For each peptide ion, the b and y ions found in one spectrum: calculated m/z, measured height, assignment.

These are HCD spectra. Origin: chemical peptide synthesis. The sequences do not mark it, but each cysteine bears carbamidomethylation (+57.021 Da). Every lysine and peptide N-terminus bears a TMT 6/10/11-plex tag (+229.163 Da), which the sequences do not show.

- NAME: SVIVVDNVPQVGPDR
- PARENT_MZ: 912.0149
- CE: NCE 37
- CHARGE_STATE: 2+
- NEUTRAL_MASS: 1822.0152
mz;norm. int. (%);annotation
175.119;100;y_1
317.202;48;b_1
416.271;72;b_2
444.220;24;y_4
529.355;67;b_3
628.423;44;b_4
727.492;20;b_5
768.400;31;y_7
842.518;33;b_6
956.561;30;b_7
981.511;56;y_9
1055.630;19;b_8
1096.538;19;y_10
1195.607;30;y_11
1294.675;19;y_12
1407.759;11;y_13
//

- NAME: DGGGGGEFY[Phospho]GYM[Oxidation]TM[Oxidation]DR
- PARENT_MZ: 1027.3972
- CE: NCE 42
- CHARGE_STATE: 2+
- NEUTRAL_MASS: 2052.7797
mz;norm. int. (%);annotation
175.119;95;y_1
290.146;21;y_2
345.197;100;b_1
402.219;17;b_2
437.181;13;y_3
459.240;16;b_3
516.262;16;b_4
538.229;2;y_4
573.283;17;b_5
630.304;19;b_6
759.347;51;b_7
906.415;26;b_8
1149.445;10;b_9
1206.467;9;b_10
1369.530;4;b_11
//

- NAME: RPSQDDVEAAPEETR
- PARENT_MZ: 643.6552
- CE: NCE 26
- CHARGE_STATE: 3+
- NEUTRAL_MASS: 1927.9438
mz;norm. int. (%);annotation
175.119;2;y_1
276.167;42;y_2
316.156;8;y_5^2
351.674;2;y_6^2
405.209;9;y_3
407.224;53;b_5^2
464.738;100;b_6^2
514.272;14;b_7^2
578.793;31;b_8^2
614.312;28;b_9^2
631.305;25;y_5
649.831;51;b_10^2
702.342;7;y_6
762.878;18;b_12^2
773.379;16;y_7
827.400;85;b_13^2
877.923;7;b_14^2
902.421;10;y_8
1001.490;30;y_9
1116.517;14;y_10
//

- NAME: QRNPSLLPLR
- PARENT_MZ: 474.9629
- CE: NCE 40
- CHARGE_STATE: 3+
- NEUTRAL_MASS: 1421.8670
mz;norm. int. (%);annotation
175.119;100;y_1
193.132;4;y_3^2
257.669;44;b_2^2
288.203;5;y_2
314.690;17;b_3^2
358.229;15;b_1
363.216;4;b_4^2
385.256;56;y_3
406.732;53;b_5^2
455.279;4;y_8^2
463.274;73;b_6^2
498.340;31;y_4
514.330;7;b_2
519.817;53;b_7^2
533.330;3;y_9^2
568.343;8;b_8^2
611.424;21;y_5
624.885;6;b_9^2
628.373;5;b_3
698.456;29;y_6
795.509;41;y_7
812.458;8;b_5
909.552;15;y_8
925.542;14;b_6
1038.626;7;b_7
1065.653;2;y_9
//

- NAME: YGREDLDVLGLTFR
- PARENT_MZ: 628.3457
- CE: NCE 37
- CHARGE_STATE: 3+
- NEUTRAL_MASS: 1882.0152
mz;norm. int. (%);annotation
175.119;35;y_1
303.682;7;b_3^2
322.187;5;y_2
368.203;5;b_4^2
393.234;3;b_1
423.235;5;y_3
425.716;94;b_5^2
450.255;3;b_2
482.258;6;b_6^2
536.319;4;y_4
539.772;100;b_7^2
589.306;21;b_8^2
593.341;36;y_5
645.848;12;b_9^2
674.359;43;b_10^2
706.425;28;y_6
717.391;7;y_12^2
730.901;16;b_11^2
745.902;2;y_13^2
781.425;9;b_12^2
805.493;46;y_7
850.426;2;b_5
854.959;7;b_13^2
920.520;13;y_8
1033.604;27;y_9
1078.537;5;b_7
1148.631;3;y_10
1177.605;2;b_8
1277.674;3;y_11
1347.711;4;b_10
//

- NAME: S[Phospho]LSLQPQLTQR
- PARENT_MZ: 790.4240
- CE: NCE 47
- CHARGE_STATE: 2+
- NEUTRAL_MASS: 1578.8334
mz;norm. int. (%);annotation
175.119;100;y_1
303.178;31;y_2
397.169;26;b_1
404.225;23;y_3
517.309;76;y_4
597.285;4;b_3
645.368;8;y_5
742.421;70;y_6
838.427;13;b_5
870.479;8;y_7
983.563;11;y_8
1070.595;9;y_9
1183.679;7;y_10
//

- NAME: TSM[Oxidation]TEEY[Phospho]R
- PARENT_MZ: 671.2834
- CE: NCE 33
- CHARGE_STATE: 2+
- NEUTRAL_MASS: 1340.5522
mz;norm. int. (%);annotation
175.119;60;y_1
331.218;58;b_1
418.149;100;y_2
418.250;25;b_2
547.191;36;y_3
565.285;11;b_3
666.333;13;b_4
777.281;23;y_5
795.376;42;b_5
924.418;43;b_6
1011.349;23;y_7
1167.448;17;b_7
//

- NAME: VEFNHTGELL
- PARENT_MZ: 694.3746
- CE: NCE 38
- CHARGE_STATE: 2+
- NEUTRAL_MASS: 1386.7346
mz;norm. int. (%);annotation
132.102;3;y_1
245.186;8;y_2
329.239;10;b_1
428.729;53;b_5^2
458.281;20;b_2
479.253;40;b_6^2
507.764;34;b_7^2
572.285;83;b_8^2
605.350;20;b_3
628.827;10;b_9^2
669.357;2;y_6
719.393;100;b_4
856.451;13;b_5
957.499;1;b_6
1014.521;1;b_7
1143.563;1;b_8
//

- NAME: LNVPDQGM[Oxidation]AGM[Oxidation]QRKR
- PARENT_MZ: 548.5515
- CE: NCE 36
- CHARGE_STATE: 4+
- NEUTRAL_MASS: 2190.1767
mz;norm. int. (%);annotation
175.119;6;y_1
266.692;1;y_2^2
343.254;16;b_1
364.548;2;y_7^3
408.772;1;y_4^2
413.560;1;y_8^3
457.297;100;b_2
475.254;12;y_10^3
510.800;5;y_6^2
545.947;7;y_12^3
546.319;8;y_7^2
556.366;79;b_3
619.837;2;y_8^2
712.377;2;y_10^2
768.445;17;b_5
769.890;2;y_11^2
818.416;2;y_12^2
953.525;1;b_7
//

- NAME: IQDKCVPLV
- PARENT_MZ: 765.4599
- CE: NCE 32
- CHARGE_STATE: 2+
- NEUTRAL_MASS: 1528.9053
mz;norm. int. (%);annotation
231.170;4;y_2
328.223;19;y_3
343.254;11;b_1
427.292;1;y_4
471.313;4;b_2
472.302;5;b_4^2
552.318;36;b_5^2
586.340;20;b_3
601.852;100;b_6^2
650.378;11;b_7^2
706.920;36;b_8^2
943.598;1;b_4
944.580;10;y_6
1059.607;3;y_7
1103.628;5;b_5
1187.666;5;y_8
1202.697;11;b_6
//

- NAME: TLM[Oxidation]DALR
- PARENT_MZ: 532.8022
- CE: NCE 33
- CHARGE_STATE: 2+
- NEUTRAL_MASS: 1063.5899
mz;norm. int. (%);annotation
175.119;56;y_1
288.203;2;y_2
331.218;10;b_1
359.240;100;y_3
444.302;7;b_2
474.267;4;y_4
591.337;2;b_3
621.302;1;y_5
706.364;27;b_4
734.387;2;y_6
777.401;12;b_5
890.485;6;b_6
//

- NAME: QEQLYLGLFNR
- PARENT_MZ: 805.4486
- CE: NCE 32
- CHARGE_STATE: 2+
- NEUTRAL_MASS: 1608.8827
mz;norm. int. (%);annotation
175.119;77;y_1
289.162;13;y_2
358.229;96;b_1
436.230;20;y_3
487.271;87;b_2
549.314;9;y_4
606.336;47;y_5
615.330;83;b_3
719.420;42;y_6
728.414;96;b_4
882.483;68;y_7
891.477;100;b_5
995.567;41;y_8
1004.561;71;b_6
1061.583;94;b_7
1123.626;77;y_9
1174.667;66;b_8
1252.668;90;y_10
1321.735;23;b_9
1435.778;38;b_10
//

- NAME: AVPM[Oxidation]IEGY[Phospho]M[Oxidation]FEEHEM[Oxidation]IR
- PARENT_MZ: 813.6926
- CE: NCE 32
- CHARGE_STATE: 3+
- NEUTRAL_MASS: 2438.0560
mz;norm. int. (%);annotation
175.119;23;y_1
288.203;9;y_2
301.207;19;b_1
351.174;13;y_5^2
400.276;100;b_2
415.695;7;y_6^2
435.238;10;y_3
480.216;4;y_7^2
497.328;2;b_3
553.750;12;y_8^2
564.281;18;y_4
627.268;6;y_9^2
644.364;52;b_4
701.340;22;y_5
748.783;4;y_10^2
757.448;22;b_5
777.294;15;y_11^2
830.383;22;y_6
886.491;26;b_6
943.512;8;b_7
959.425;14;y_7
1002.920;2;b_14^2
1020.401;4;y_15^2
1106.494;15;y_8
1186.542;5;b_8
1333.577;2;b_9
1553.580;3;y_11
//

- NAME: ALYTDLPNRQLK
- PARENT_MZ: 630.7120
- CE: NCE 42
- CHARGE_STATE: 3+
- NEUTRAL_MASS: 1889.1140
mz;norm. int. (%);annotation
301.207;60;b_1
376.276;39;y_1
387.263;4;y_4^2
414.291;41;b_2
444.285;2;y_5^2
489.360;20;y_2
492.811;14;y_6^2
549.353;100;y_7^2
577.355;18;b_3
606.867;2;y_8^2
617.418;14;y_3
637.359;3;b_9^2
657.391;2;y_9^2
678.402;6;b_4
701.388;1;b_10^2
738.922;4;y_10^2
793.429;64;b_5
795.464;7;y_11^2
906.513;9;b_6
984.615;4;y_6
1097.699;3;y_7
1313.774;1;y_9
//